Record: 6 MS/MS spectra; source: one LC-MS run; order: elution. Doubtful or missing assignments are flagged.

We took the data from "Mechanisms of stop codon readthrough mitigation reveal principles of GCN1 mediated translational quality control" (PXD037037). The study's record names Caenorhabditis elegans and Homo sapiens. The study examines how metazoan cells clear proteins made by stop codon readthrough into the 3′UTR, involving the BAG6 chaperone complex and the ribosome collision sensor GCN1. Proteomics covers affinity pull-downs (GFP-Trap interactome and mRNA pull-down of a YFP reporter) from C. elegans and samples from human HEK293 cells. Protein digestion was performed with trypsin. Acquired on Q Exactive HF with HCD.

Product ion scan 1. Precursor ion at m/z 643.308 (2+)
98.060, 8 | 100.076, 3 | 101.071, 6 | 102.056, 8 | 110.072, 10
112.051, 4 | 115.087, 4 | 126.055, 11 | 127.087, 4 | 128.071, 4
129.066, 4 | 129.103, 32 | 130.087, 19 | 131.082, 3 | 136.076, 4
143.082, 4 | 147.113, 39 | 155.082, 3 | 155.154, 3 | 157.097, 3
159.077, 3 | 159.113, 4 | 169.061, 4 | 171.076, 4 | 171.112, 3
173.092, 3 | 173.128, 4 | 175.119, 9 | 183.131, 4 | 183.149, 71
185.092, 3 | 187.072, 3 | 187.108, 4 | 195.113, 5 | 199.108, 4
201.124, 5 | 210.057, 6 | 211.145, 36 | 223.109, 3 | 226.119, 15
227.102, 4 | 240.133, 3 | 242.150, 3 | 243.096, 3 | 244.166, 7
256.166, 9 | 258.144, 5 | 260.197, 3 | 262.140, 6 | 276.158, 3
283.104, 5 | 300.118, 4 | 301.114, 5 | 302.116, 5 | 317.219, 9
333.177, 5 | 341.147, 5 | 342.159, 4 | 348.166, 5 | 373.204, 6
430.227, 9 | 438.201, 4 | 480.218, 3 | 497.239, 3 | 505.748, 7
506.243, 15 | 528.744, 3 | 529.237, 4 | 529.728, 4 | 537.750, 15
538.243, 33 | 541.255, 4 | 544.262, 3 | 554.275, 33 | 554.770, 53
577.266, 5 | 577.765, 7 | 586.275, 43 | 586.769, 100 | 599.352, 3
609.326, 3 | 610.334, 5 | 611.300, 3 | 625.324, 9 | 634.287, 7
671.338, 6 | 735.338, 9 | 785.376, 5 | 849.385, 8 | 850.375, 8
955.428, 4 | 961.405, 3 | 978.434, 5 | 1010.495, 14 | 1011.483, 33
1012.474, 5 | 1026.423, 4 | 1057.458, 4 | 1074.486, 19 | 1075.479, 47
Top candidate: LPPQN(deam)TGM(ox)GPEK
Estimated confidence: 0.70
Could also be: LPPQ(deam)NTGM(ox)GPEK, 0.30
The site of the modification is ambiguous.
Peak annotations under the best match:
101.07,immonium Q
102.06,immonium E
127.09,GP-CO internal
129.10,y1-H2O
130.09,y1-NH3
131.08,TG-CO internal
147.11,y1
155.08,GP internal
159.08,TG internal
183.15,a2
195.11,PP internal
199.11,PE-CO internal
211.15,b2
226.12,PQ internal
227.10,PE internal
258.14,y2-H2O
276.16,y2
302.12,M(ox)GP internal
341.15,PQN(deam) internal
373.20,y3
430.23,y4
438.20,PPQN(deam) internal
506.24,y10-CH4SO 2+
529.24,y10-H2O 2+
529.73,y10-NH3 2+
538.24,y10 2+
554.77,y11-CH4SO 2+
577.27,y5
577.77,y11-H2O 2+
586.77,y11 2+
634.29,y6
671.34,y7-CH4SO
735.34,y7
850.38,y8
961.41,y9-NH3
978.43,y9
1011.48,y10-CH4SO
1057.46,y10-H2O
1075.48,y10

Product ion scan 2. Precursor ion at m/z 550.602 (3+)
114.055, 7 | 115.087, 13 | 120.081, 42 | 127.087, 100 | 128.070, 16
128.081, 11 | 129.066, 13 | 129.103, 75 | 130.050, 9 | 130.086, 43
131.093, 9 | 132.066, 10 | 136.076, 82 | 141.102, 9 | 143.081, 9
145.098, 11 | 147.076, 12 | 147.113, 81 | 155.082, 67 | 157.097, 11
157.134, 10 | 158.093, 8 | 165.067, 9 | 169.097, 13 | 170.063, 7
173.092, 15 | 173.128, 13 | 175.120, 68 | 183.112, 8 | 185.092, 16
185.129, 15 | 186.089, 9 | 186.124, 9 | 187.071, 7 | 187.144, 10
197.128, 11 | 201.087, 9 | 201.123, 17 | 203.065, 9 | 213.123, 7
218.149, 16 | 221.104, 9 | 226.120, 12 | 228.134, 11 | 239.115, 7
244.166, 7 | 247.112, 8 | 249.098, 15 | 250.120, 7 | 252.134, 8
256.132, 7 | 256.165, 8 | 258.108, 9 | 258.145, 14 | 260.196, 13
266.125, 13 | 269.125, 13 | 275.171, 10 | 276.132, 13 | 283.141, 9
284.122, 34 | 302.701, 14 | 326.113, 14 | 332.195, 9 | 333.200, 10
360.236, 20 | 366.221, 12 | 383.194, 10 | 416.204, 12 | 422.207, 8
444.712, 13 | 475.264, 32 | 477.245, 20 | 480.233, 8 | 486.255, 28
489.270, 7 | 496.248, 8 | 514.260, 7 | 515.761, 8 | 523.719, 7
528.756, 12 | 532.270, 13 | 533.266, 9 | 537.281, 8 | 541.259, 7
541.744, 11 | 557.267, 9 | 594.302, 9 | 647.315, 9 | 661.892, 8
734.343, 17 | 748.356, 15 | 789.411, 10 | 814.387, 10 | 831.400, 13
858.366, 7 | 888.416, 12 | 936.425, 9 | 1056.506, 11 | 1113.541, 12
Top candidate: GPPGEVGPAGPSGDN(deam)GRK
Estimated confidence: 0.99
Bond coverage: 12 of 17
Peak annotations:
127.09,a2
129.10,y1-H2O
130.09,y1-NH3
147.11,y1
155.08,b2
226.12,GPA internal
252.13,b3
283.14,GPAG internal
284.12,PGE internal
360.24,y3
383.19,PGEV internal
416.20,y8 2+
444.71,y9 2+
475.26,y4
480.23,y10 2+
528.76,y11 2+
557.27,y12 2+
647.32,y6
734.34,y7
748.36,y16 2+
831.40,y8
888.42,y9
1056.51,y11
1113.54,y12

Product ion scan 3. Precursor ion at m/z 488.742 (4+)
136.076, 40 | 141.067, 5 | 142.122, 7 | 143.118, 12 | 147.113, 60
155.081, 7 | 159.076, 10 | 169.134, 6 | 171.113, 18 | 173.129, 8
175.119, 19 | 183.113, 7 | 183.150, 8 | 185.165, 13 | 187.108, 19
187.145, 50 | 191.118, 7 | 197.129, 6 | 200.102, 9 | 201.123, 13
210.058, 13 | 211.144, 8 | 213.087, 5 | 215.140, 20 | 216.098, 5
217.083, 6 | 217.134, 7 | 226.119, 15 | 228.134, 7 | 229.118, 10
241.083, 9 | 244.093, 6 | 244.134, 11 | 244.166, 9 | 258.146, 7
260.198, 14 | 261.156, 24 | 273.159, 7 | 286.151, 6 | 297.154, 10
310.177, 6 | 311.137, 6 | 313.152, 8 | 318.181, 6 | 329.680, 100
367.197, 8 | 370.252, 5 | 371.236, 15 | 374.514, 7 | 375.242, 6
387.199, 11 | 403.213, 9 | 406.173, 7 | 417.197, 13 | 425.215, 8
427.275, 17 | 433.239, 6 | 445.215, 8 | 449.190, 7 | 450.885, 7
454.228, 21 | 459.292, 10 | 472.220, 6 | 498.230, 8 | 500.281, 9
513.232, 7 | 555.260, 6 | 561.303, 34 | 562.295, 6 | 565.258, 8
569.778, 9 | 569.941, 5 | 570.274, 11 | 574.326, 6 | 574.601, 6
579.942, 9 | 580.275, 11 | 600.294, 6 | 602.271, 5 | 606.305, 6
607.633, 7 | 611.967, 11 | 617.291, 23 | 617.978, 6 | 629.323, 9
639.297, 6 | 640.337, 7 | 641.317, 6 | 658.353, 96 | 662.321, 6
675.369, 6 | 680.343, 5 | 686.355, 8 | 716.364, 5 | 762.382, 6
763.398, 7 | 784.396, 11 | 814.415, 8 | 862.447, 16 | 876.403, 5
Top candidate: unassigned

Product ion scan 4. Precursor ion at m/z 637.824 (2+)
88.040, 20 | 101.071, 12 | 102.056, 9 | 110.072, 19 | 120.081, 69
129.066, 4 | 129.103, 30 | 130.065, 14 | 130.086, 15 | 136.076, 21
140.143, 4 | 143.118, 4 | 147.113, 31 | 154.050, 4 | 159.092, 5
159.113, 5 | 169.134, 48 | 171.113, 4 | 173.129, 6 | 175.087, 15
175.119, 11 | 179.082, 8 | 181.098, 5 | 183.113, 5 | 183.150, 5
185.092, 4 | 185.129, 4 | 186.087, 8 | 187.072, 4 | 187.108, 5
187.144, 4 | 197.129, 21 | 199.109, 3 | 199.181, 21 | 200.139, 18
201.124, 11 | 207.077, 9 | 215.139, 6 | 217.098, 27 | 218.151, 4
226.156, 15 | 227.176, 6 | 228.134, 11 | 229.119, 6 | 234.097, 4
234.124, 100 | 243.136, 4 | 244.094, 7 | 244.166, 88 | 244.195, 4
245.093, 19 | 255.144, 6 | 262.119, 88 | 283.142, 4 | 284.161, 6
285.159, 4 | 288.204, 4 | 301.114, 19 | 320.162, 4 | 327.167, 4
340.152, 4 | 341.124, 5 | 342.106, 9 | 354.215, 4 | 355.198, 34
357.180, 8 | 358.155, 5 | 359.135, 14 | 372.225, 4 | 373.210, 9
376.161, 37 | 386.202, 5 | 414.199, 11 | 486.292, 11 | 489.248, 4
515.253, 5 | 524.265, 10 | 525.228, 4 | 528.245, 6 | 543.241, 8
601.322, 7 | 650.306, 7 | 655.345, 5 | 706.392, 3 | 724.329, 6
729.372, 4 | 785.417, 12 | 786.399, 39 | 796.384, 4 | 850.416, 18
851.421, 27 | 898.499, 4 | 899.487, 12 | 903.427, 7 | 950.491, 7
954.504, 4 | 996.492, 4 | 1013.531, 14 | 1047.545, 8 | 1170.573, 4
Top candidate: NFNIGQDIQ(deam)PK
Estimated confidence: 0.90
Bond coverage: 9 of 10
Peak annotations:
88.04,immonium D
101.07,immonium Q
120.08,immonium F
129.10,y1-H2O
130.09,y1-NH3
143.12,IG-CO internal
147.11,y1
171.11,IG internal
186.09,GQ internal
200.14,NI-CO internal
201.12,DI-CO internal
215.14,IQ(deam)-CO internal
226.16,y2-H2O
228.13,NI internal
229.12,DI internal
234.12,a2
243.14,IQ(deam) internal
244.09,QD internal
244.17,y2
245.09,b2-NH3
262.12,b2
301.11,GQD internal
355.20,y3-H2O
357.18,QDI internal
358.16,b3-H2O
359.14,b3-NH3
373.21,y3
376.16,b3
414.20,IGQD internal
486.29,y4
489.25,b4
601.32,y5
729.37,y6
786.40,y7
899.49,y8
996.49,y9-NH3
1013.53,y9

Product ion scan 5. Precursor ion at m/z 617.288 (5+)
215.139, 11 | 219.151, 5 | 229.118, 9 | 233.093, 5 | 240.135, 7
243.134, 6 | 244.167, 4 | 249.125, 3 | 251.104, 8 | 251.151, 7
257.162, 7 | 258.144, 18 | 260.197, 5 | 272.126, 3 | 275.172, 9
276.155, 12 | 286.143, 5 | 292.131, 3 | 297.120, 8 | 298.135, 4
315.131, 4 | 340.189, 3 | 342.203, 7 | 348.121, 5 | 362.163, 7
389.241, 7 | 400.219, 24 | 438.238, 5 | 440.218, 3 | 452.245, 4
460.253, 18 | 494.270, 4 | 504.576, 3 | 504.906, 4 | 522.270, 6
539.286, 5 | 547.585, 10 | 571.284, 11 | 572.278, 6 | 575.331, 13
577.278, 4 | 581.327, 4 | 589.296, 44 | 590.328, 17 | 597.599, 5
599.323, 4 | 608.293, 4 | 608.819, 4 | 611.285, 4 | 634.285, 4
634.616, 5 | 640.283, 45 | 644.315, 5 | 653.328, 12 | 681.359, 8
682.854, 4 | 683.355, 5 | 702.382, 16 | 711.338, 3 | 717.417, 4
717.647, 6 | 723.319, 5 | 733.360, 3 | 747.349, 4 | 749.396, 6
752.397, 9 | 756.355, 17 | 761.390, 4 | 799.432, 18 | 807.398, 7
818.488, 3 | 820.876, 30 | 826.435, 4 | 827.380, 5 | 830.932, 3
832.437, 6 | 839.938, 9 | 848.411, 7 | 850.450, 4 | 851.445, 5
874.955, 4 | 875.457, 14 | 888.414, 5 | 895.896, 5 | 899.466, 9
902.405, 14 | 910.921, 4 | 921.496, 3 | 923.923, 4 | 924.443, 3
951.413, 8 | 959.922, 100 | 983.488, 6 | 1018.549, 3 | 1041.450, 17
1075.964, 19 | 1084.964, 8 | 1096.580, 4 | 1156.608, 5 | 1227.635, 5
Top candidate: GAHARDDFQERIDEYDYSNPLEGQQK at M+1
Estimated confidence: 0.98
Bond coverage: 13 of 25
Peak annotations:
215.14,LE-CO internal
229.12,ID internal
233.09,YS-H2O internal
243.13,LE internal
251.10,YS internal
257.16,y2-H2O
258.14,y2-NH3
275.17,y2
286.14,y5-H2O 2+
297.12,EGQ-H2O internal
315.13,EGQ internal
340.19,PLE internal
362.16,b7 2+
400.22,y7 2+
460.25,y4
504.58,b13 3+
547.59,b14 3+
571.28,y5-H2O
589.30,y5
608.29,b6
640.28,b16 3+
653.33,PLEGQQ internal
702.38,y6
723.32,b7
747.35,b13-H2O 2+
756.36,b13 2+
799.43,y7
820.88,b14 2+
902.41,b15 2+
951.41,b16-NH3 2+
959.92,b16 2+
983.49,y9-NH3
1041.45,b17 2+
1075.96,b18-H2O 2+
1084.96,b18 2+

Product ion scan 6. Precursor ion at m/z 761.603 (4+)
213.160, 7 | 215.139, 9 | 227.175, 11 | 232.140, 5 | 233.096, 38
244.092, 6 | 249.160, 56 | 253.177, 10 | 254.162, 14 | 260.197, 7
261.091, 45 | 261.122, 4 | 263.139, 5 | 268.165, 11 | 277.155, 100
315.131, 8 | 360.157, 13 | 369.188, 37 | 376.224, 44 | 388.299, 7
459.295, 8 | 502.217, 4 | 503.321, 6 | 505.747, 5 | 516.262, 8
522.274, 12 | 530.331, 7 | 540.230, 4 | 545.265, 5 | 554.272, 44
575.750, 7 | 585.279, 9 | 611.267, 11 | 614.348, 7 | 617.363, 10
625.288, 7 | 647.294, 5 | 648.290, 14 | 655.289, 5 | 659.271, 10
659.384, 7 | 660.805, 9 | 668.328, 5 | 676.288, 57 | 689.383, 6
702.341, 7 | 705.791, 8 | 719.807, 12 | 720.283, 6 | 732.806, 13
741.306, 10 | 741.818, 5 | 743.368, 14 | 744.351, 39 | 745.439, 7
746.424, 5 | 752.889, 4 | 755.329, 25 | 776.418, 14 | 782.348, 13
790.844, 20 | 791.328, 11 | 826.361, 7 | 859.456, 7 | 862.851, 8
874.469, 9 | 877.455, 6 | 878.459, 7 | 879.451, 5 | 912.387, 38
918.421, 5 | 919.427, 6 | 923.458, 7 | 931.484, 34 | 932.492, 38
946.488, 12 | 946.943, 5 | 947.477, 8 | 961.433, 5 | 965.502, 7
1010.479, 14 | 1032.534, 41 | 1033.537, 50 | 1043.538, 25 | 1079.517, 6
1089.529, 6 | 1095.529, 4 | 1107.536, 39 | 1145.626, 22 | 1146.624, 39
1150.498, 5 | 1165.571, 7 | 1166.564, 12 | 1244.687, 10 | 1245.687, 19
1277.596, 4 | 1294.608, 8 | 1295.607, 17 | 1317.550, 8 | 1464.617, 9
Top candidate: unknown